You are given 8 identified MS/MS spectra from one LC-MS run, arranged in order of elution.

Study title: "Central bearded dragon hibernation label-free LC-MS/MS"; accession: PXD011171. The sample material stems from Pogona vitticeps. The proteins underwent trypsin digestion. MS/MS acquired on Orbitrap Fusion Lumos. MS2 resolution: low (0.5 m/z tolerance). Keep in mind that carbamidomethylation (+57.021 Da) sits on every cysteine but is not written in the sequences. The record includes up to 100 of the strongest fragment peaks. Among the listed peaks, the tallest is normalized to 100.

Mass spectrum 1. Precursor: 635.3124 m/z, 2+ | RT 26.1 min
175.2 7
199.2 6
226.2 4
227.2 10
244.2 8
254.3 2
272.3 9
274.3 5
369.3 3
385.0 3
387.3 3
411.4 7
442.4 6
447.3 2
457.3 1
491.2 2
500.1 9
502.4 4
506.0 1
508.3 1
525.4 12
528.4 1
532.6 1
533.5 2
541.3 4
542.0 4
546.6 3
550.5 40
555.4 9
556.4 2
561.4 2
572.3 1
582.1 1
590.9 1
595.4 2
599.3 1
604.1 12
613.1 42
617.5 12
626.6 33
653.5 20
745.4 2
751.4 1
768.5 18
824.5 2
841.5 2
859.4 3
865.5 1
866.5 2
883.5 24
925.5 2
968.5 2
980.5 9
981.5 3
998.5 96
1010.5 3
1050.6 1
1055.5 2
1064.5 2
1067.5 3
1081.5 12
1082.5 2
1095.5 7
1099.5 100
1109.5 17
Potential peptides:
* GLTDDDKNHVR: 99%
Error: -0.5 ppm
Species: Pogona vitticeps
Measured neutral mass: 1268.610 Da
Order not fixed by the main ion series: G1-L2
Assignments: y(9)+ = 1099.5, y(8)+ = 998.5, y(9)++ = 550.5, parent-H2O++ = 626.6, y(7)+ = 883.5, y(5)+ = 653.5, y(6)+ = 768.5, y(4)+ = 525.4, y(9)-H2O+ = 1081.5, b(6)+ = 617.5, b(3)+ = 272.3, y(8)++ = 500.1, y(8)-H2O+ = 980.5, a(3)+ = 244.2, y(3)+ = 411.4, y(1)+ = 175.2, b(10)+ = 1095.5, y(7)++ = 442.4, y(2)+ = 274.3, b(5)+ = 502.4, y(9)-H2O++ = 541.3, a(10)+ = 1067.5, b(8)+ = 859.4, y(6)++ = 385.0, b(4)+ = 387.3, b(4)-H2O+ = 369.3, b(8)-H2O+ = 841.5, a(9)+ = 968.5, b(7)+ = 745.4, b(3)-H2O+ = 254.3, b(6)-H2O+ = 599.3

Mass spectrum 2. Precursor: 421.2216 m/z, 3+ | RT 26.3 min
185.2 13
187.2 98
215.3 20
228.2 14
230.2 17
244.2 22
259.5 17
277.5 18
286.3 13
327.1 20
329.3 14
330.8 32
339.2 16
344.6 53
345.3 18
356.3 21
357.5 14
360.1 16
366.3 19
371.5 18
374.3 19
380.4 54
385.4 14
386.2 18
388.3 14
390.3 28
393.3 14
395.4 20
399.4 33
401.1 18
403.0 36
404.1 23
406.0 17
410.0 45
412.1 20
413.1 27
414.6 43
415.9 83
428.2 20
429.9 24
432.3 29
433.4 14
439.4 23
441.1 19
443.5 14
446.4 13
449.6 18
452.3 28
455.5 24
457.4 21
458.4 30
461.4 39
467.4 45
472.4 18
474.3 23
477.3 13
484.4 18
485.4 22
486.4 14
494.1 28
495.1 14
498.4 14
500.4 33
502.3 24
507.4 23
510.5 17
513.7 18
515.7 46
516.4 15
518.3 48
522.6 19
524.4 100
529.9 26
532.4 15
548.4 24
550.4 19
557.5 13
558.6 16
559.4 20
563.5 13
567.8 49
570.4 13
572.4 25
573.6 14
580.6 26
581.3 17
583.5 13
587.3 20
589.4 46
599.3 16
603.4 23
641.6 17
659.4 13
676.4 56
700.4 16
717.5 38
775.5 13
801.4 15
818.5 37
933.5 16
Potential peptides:
* TLNDTNTQRAK: 99%
Error: +0.6 ppm
Species: Pogona vitticeps
Measured neutral mass: 1260.643 Da
Order not fixed by the main ion series: T1-L2, R9-K11
Assignments: y(9)++ = 524.4, a(2)+ = 187.2, y(8)++ = 467.4, y(7)++ = 410.0, y(6)+ = 717.5, y(7)+ = 818.5, y(4)+ = 502.3, y(5)+ = 603.4, b(2)+ = 215.3, y(3)+ = 374.3, y(8)+ = 933.5, b(3)+ = 329.3, b(6)+ = 659.4

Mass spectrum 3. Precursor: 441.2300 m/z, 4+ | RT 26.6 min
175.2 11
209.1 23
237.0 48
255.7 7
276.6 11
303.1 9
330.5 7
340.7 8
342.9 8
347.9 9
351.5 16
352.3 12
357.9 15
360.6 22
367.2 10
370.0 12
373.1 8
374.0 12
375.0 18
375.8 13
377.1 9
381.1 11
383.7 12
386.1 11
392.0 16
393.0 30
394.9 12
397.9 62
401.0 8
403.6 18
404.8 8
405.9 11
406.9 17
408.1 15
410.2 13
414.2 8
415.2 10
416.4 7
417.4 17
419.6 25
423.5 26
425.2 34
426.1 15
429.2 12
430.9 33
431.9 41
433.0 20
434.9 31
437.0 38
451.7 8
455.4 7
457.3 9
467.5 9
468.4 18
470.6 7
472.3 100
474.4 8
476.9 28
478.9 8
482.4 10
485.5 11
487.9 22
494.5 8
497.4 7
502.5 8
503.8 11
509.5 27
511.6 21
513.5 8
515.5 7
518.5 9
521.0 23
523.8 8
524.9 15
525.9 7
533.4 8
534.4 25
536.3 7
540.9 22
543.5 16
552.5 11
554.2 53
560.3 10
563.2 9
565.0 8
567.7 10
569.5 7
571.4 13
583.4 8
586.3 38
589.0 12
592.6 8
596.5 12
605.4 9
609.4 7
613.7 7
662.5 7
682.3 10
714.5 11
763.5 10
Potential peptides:
* HVSDDQKTHKNPSLR: 99%
Error: -0.5 ppm
Species: Pogona vitticeps
Measured neutral mass: 1760.891 Da
Order not fixed by the main ion series: H1-V2, S3-D4, T8-H9, P12-L14
Assignments: y(4)+ = 472.3, b(5)+ = 554.2, y(5)+ = 586.3, parent-H2O++++ = 437.0, b(11)+++ = 430.9, y(8)++ = 476.9, a(2)+ = 209.1, y(9)++ = 540.9, b(9)++ = 524.9, b(10)++ = 589.0, y(1)+ = 175.2, y(6)+ = 714.5, b(7)++ = 405.9, y(13)++ = 763.5, b(6)+ = 682.3, y(11)++ = 662.5

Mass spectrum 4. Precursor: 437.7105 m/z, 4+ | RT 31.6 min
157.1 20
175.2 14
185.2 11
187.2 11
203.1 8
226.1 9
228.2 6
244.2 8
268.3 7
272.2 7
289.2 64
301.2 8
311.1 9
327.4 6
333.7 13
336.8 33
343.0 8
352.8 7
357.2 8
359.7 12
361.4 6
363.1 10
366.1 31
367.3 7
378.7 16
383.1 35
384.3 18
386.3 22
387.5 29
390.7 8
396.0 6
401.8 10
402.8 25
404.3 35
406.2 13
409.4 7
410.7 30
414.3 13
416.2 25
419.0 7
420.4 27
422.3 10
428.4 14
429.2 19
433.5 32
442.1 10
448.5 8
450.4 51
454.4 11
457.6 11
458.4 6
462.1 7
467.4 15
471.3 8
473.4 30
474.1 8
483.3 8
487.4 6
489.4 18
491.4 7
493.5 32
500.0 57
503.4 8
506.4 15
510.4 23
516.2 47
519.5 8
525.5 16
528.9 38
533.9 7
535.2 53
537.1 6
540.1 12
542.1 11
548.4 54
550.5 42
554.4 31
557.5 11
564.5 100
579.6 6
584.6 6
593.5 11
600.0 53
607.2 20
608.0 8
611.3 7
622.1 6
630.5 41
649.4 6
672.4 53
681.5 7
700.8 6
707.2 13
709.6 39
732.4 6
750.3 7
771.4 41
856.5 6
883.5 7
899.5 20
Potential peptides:
* SDKGTCTVKVHMDNR: 99%
Error: -0.7 ppm
Species: Pogona vitticeps
Measured neutral mass: 1746.813 Da
Order not fixed by the main ion series: G4-T5
Assignments: y(2)+ = 289.2, y(8)++ = 500.0, y(4)+ = 535.2, y(5)+ = 672.4, y(7)++ = 450.4, y(13)+++ = 516.2, y(9)++ = 550.5, y(10)++ = 630.5, y(6)+ = 771.4, y(12)++ = 709.6, y(3)+ = 404.3, y(5)++ = 336.8, parent-H2O++++ = 433.5, y(14)+++ = 554.4, b(8)-H2O++ = 416.2, y(3)-H2O+ or y(6)++ = 386.3, y(1)-H2O+ = 157.1, y(7)+ = 899.5, b(5)+ or b(9)++ = 489.4, y(1)+ = 175.2, b(2)+ = 203.1, b(5)-H2O+ = 471.3, y(4)++ = 268.3, b(7)+ = 750.3, y(2)-NH3+ = 272.2, b(6)+ = 649.4, b(7)-H2O+ = 732.4

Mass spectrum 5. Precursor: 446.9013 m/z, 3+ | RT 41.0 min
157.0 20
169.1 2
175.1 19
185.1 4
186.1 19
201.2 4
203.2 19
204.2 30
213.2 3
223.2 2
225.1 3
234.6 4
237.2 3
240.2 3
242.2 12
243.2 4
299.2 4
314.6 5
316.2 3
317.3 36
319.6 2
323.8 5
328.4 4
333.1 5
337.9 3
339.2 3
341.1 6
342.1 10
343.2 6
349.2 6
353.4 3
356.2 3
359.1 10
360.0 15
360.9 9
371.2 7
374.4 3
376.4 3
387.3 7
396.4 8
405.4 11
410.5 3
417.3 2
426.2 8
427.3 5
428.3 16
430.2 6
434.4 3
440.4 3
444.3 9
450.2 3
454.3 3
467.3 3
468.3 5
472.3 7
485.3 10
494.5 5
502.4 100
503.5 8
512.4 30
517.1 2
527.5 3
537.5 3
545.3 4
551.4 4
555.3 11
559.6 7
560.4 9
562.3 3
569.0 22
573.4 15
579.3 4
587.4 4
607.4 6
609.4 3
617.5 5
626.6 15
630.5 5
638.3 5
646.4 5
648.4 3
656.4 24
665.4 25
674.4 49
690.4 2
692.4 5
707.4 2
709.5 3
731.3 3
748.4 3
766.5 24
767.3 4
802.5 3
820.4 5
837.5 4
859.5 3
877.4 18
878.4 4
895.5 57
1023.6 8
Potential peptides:
* SDLKETYGQLGK: 99%
Error: -0.5 ppm
Species: Pogona vitticeps
Measured neutral mass: 1337.682 Da
Order not fixed by the main ion series: G8-Q9, G11-K12
Assignments: y(5)+ = 502.4, y(8)+ = 895.5, b(6)+ = 674.4, y(3)+ = 317.3, y(9)++ = 512.4, y(2)+ = 204.2, y(6)+ = 665.4, y(7)+ = 766.5, b(6)-H2O+ = 656.4, y(10)++ = 569.0, y(2)-H2O+ or b(2)-NH3+ = 186.1, b(2)+ = 203.2, a(2)+ = 175.1, y(8)-H2O+ or b(8)-NH3+ = 877.4, y(4)-NH3+ = 428.3, b(5)+ = 573.4, y(11)++ = 626.6, b(5)-H2O+ = 555.3, y(9)+++ = 342.1, y(5)-NH3+ = 485.3, b(4)+ = 444.3, y(5)+ isotope = 503.5, y(9)+ = 1023.6, b(7)+ = 837.5, b(2)-H2O+ = 185.1, y(7)+ isotope = 767.3, b(3)+ = 316.2

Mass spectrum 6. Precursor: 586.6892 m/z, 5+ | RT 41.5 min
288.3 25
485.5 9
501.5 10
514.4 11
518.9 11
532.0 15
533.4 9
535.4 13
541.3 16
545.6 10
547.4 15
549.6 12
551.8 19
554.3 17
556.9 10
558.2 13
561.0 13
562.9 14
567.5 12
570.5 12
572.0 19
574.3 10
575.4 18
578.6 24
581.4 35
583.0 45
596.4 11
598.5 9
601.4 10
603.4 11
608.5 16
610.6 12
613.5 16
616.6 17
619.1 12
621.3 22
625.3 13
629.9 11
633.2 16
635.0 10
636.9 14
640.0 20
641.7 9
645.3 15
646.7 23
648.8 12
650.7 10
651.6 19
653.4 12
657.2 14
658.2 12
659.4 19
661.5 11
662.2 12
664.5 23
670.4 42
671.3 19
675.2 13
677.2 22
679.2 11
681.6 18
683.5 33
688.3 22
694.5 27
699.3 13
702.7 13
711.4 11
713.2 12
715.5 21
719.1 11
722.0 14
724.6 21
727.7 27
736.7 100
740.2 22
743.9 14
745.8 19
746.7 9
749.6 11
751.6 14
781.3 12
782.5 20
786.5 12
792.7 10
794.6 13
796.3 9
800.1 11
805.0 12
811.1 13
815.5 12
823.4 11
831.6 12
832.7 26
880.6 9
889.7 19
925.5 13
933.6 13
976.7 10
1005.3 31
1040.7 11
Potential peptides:
* SASGVEFATAGSSNTDTGKVHGSLETKYK: 99%
Error: -0.2 ppm
Species: Pogona vitticeps
Measured neutral mass: 2928.410 Da
Order not fixed by the main ion series: S1-T9, S12-N14, T15-K19, V20-H21, G22-S23, L24-K29
Assignments: parent-H2O^5 = 583.0, y(19)+++ = 670.4, y(10)++ = 581.4, y(19)++ = 1005.3, y(15)++ = 832.7, y(8)+ = 925.5, y(6)+ = 781.3, y(20)++ = 1040.7, y(18)++ = 976.7

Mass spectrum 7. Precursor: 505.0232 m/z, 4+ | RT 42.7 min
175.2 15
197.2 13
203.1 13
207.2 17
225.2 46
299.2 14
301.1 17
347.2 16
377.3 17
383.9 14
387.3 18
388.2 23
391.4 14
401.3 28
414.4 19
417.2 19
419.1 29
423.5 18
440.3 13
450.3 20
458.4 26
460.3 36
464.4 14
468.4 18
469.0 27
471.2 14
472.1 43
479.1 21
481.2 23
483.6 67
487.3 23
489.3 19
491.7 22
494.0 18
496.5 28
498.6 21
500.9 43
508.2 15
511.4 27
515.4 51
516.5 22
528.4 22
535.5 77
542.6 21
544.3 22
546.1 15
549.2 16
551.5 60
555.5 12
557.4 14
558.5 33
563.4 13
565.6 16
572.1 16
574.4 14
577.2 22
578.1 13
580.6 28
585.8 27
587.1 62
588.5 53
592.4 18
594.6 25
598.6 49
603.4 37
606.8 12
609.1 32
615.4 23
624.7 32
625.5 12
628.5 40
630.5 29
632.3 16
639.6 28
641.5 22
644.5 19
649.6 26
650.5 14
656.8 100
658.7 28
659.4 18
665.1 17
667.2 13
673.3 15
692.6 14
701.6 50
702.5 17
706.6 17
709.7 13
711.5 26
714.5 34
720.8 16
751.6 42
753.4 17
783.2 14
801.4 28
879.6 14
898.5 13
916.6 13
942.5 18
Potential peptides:
* SHYKVGENADSQIKLSIK: 99%
Error: -0.2 ppm
Species: Pogona vitticeps
Measured neutral mass: 2016.064 Da
Order not fixed by the main ion series: S1-H2, G6-E7, S11-Q12
Assignments: b(10)++ = 551.5, y(5)+ = 588.5, y(6)+ = 701.6, y(16)+++ = 598.6, b(2)+ = 225.2, parent-H2O++++ = 500.9, y(14)++ = 751.6, y(4)+ = 460.3, y(11)++ = 609.1, b(17)+++ = 624.7, b(7)+ = 801.4, b(8)++ = 458.4, b(3)+ = 388.2, b(5)+ = 615.4, b(9)++ = 494.0, y(6)+ isotope = 702.5, y(3)+ = 347.2, b(16)++ = 879.6, a(2)+ = 197.2, b(8)-NH3+ = 898.5, y(8)+ = 916.6

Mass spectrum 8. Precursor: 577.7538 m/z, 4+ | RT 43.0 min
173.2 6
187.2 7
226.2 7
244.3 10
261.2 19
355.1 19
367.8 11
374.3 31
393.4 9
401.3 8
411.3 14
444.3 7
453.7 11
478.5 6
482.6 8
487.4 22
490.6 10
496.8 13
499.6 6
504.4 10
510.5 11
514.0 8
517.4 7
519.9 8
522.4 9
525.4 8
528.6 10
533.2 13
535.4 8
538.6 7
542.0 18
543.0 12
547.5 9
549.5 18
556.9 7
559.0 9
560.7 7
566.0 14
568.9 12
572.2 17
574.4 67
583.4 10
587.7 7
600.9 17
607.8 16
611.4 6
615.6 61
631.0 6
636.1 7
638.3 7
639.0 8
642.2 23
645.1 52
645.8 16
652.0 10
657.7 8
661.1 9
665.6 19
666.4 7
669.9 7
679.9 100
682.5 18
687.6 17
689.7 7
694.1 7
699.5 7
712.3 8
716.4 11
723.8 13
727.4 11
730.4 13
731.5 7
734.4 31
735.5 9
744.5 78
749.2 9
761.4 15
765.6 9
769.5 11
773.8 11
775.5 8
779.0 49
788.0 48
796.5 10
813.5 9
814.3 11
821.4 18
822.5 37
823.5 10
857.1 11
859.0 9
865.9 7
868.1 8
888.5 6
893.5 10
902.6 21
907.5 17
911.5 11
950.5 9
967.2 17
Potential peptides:
* ICHGDVCRCAEESCSLLNK: 99%
Error: -0.2 ppm
Measured neutral mass: 2306.986 Da
Order not fixed by the main ion series: I1-D5, V6-A10, N18-K19
Assignments: b(11)++ = 679.9, b(12)++ = 744.5, y(5)+ = 574.4, b(10)++ = 615.6, b(13)-H2O++ = 779.0, b(13)++ = 788.0, y(6)+ = 734.4, y(3)+ = 374.3, y(4)+ = 487.4, y(2)+ = 261.2, y(7)+ = 821.4, b(3)+ or y(7)++ = 411.3, a(7)+ or y(13)++ = 814.3, y(6)-H2O+ = 716.4, b(15)++ = 911.5, b(5)+ = 583.4, y(8)+ = 950.5, y(6)+ isotope = 735.5, b(14)++ = 868.1